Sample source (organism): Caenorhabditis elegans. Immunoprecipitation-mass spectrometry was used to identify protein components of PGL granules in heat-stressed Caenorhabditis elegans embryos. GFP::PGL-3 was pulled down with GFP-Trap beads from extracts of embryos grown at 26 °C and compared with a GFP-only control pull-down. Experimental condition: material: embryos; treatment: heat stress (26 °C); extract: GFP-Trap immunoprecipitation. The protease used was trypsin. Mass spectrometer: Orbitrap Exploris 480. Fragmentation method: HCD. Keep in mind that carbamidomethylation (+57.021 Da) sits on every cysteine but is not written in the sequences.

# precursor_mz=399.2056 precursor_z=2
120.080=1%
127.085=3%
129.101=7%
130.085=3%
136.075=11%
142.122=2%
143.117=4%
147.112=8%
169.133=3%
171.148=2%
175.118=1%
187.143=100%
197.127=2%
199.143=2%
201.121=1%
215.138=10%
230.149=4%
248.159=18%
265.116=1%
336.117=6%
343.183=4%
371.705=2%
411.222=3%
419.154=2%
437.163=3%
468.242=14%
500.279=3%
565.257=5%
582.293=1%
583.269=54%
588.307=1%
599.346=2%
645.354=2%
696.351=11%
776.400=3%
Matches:
* TLDGYTK | near certain
Mods: none
Elemental formula: C35H56N8O13
Theoretical neutral mass: 796.3967 Da
Mass error: -0.0 ppm
Bonds covered: 6 of 6
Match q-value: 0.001
From protein: Alanine--tRNA ligase, cytoplasmic (aars-2, O01541)
Protein positions: 832-838
Precursor neutral mass: 796.397 Da
Assignments:
ion	m/z
y1	147.11
y2	248.16
y3	411.22
y4	468.24
y5	583.27
y6	696.35
b2	215.14
y1-H2O	129.10
y1-NH3	130.09
y2-H2O	230.15
y5-H2O	565.26
b2-H2O	197.13
a2	187.14
YT internal	265.12
DGY internal	336.12
DGYT internal	437.16
immonium Y	136.08